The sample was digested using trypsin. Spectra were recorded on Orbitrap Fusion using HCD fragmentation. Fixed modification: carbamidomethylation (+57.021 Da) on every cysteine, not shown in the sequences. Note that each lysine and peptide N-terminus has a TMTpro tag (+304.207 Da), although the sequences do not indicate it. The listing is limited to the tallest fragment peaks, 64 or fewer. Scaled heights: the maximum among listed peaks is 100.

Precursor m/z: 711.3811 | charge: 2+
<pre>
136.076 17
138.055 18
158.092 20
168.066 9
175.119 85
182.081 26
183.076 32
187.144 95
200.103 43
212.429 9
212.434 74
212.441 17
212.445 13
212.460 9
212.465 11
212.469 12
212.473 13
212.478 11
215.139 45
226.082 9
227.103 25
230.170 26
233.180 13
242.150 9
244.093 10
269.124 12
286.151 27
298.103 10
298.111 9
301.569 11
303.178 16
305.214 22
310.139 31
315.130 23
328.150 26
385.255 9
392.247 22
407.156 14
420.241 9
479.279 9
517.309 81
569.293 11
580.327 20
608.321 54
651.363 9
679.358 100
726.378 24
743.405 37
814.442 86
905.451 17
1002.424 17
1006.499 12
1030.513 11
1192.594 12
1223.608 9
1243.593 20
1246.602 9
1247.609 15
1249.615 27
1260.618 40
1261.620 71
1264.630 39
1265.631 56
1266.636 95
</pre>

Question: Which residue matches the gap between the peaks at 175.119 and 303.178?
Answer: Observed difference: 128.059. Matching residue: glutamine (Q). Residue mass: 128.059.

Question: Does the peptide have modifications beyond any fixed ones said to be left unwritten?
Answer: Negative.

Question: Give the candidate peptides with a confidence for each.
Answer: SSEAPETLQR
Probability: 99%

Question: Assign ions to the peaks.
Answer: y(1)-17 158.092, y(1) 175.119, y(2)-17 286.151, y(2) 303.178, cleaved tag 305.214, int(PET-18) 310.139, int(PET) 328.150, b(1) 392.247, b(2) 479.279, y(4) 517.309, int(PETLQ) 569.293, a(3) 580.327, b(3) 608.321, a(4) 651.363, b(4) 679.358, y(6)-17 726.378, y(6) 743.405, y(7) 814.442, b(6) 905.451, b(7) 1006.499, y(9) 1030.513